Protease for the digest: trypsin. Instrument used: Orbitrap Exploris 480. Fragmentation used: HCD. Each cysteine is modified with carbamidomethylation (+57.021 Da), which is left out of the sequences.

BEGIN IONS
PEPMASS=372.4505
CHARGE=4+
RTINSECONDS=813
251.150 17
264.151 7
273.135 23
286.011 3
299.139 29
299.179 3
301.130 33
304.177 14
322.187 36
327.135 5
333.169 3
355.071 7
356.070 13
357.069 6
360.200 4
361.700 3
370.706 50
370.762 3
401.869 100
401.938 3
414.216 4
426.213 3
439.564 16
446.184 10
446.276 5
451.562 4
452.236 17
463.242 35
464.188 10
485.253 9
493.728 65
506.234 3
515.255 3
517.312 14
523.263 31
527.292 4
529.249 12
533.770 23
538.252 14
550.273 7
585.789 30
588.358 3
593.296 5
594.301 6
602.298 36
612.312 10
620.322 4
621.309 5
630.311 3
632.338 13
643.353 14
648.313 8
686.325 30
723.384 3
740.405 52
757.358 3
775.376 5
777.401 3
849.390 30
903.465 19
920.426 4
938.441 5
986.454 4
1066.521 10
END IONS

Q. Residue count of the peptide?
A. It has 13 residues.

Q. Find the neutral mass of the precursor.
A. The neutral mass is 1485.773 Da, from (m/z − 1.00728) × 4.

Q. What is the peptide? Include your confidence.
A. VAIHYYPPRGDAK - 0.99

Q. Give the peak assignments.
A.
* 322.187 = int AIH
* 361.700 = y7-H2O^2+
* 370.706 = y7^2+
* 401.869 = y10^3+
* 414.216 = int IHY
* 426.213 = int PRGD
* 439.564 = y11^3+
* 452.236 = y8^2+
* 463.242 = y12^3+
* 485.253 = int AIHY
* 523.263 = int PPRGD
* 533.770 = y9^2+
* 593.296 = y10-H2O^2+
* 594.301 = int PPRGDA
* 602.298 = y10^2+
* 643.353 = y6
* 723.384 = y7-NH3
* 740.405 = y7
* 903.465 = y8
* 1066.521 = y9

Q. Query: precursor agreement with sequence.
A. Calculated m/z 372.4505 implies an error of 0.0 ppm.

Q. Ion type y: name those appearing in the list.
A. y6, y7, y8, y9, y10, y11 and y12.

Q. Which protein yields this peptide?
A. Myo-inositol-1-phosphate synthase (MXAN_0452, Q1DF51), residues 321 to 333.